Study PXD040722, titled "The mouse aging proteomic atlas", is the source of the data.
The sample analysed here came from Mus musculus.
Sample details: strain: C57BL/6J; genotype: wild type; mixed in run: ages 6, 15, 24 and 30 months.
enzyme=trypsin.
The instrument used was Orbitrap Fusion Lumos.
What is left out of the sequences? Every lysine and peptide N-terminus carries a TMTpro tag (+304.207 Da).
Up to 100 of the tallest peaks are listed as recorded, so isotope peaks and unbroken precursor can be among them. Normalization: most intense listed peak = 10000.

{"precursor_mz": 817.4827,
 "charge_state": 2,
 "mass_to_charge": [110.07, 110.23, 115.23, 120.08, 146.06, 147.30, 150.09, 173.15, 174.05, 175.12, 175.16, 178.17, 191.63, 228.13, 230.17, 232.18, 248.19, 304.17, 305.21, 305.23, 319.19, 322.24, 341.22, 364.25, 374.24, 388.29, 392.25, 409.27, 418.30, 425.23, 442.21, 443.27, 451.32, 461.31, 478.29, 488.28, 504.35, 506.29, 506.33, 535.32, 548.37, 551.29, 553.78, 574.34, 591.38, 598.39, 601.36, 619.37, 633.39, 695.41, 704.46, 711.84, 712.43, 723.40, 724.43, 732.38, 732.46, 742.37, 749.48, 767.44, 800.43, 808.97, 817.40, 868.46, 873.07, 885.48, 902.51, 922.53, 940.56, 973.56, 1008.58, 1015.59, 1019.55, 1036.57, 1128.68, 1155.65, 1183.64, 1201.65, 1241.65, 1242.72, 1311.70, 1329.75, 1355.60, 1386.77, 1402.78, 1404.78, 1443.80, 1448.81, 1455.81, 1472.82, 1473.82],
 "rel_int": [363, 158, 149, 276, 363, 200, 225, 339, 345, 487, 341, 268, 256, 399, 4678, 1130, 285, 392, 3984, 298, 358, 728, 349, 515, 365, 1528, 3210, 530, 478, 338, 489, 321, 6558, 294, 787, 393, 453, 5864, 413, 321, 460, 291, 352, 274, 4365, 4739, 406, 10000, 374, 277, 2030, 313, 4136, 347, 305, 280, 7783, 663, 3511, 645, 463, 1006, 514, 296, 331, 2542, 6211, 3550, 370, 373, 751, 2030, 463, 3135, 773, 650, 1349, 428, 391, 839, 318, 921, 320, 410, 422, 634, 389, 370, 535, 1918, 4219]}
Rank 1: SNLIW[+3.9949]NFK - 90%
Modifications: oxidation to kynurenine on W5
Chemical formula: C64[13C]14H122N14[15N]4O19
Mass error: +1.5 ppm
Bonds covered: 7 of 7
From protein: DnaJ heat shock protein family (Hsp40) member C13 (Dnajc13, D4AFX7)
Position in protein: 777-784
Species: Mus musculus
Assigned peaks:
120.08	Imm-F
228.13	internal NL
304.17	internal IW[+3.9949]
305.21	tag ion
341.22	internal NLI
364.25	a1
392.25	b1
451.32	y1
478.29	a2
488.28	b2-18
506.29	b2
591.38	a3
598.39	y2
601.36	b3-18
619.37	b3
695.41	y3-17
704.46	a4
712.43	y3
732.46	b4
808.97	precursor-17^2+
885.48	y4-17
902.51	y4
922.53	b5
1008.58	a6
1015.59	y5
1019.55	b6-17
1036.57	b6
1128.68	y6
1155.65	a7
1183.64	b7
1242.72	y7